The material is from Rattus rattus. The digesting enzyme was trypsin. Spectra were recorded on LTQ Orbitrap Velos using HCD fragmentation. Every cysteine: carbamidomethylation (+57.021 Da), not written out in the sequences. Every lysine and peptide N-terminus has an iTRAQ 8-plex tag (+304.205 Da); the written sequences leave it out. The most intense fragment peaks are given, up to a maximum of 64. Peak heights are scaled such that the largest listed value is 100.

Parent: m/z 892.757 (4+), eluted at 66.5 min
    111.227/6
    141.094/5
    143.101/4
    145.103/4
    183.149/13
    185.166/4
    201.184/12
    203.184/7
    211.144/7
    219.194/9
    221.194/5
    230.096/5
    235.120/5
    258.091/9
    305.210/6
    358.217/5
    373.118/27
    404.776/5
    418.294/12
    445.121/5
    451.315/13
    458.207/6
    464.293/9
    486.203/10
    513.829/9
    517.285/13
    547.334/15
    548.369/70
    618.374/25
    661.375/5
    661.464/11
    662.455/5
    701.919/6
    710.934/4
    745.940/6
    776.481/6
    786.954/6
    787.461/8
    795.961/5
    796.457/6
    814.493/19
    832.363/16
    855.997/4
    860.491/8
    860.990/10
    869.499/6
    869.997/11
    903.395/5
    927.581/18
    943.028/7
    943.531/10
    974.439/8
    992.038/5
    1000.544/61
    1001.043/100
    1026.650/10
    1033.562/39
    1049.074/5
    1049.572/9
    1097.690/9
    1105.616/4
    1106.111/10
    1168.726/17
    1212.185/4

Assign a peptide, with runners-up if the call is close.
  LEAPVLVAAPHSTFFDPIVLLPCDLPK: 0.99

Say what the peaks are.
m/z 183.149: internal PI-CO
m/z 211.144: internal PI
m/z 230.096: internal PC-CO
m/z 235.120: internal PH
m/z 258.091: internal PC
m/z 305.210: tag ion
m/z 373.118: internal PCD
m/z 418.294: b1
m/z 451.315: y1
m/z 486.203: internal LPCD
m/z 517.285: y6 2+
m/z 547.334: b2
m/z 548.369: y2
m/z 618.374: b3
m/z 661.464: y3
m/z 701.919: b11 2+
m/z 776.481: y4
m/z 786.954: b13-H2O 2+
m/z 787.461: b13-H2O 2+ 13C
m/z 795.961: b13 2+
m/z 796.457: b13 2+ 13C
m/z 814.493: b5
m/z 860.491: b14-H2O 2+
m/z 860.990: b14-H2O 2+ 13C
m/z 869.499: b14 2+
m/z 869.997: b14 2+ 13C
m/z 927.581: b6
m/z 943.028: b15 2+
m/z 943.531: b15 2+ 13C
m/z 1000.544: b16 2+
m/z 1001.043: b16 2+ 13C
m/z 1026.650: b7
m/z 1033.562: y6
m/z 1049.074: b17 2+
m/z 1049.572: b17 2+ 13C
m/z 1097.690: b8
m/z 1105.616: b18 2+
m/z 1106.111: b18 2+ 13C
m/z 1168.726: b9

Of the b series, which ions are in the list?
b1, b2, b3, b5, b6, b7, b8, b9, b11, b13, b14, b15, b16, b17 and b18.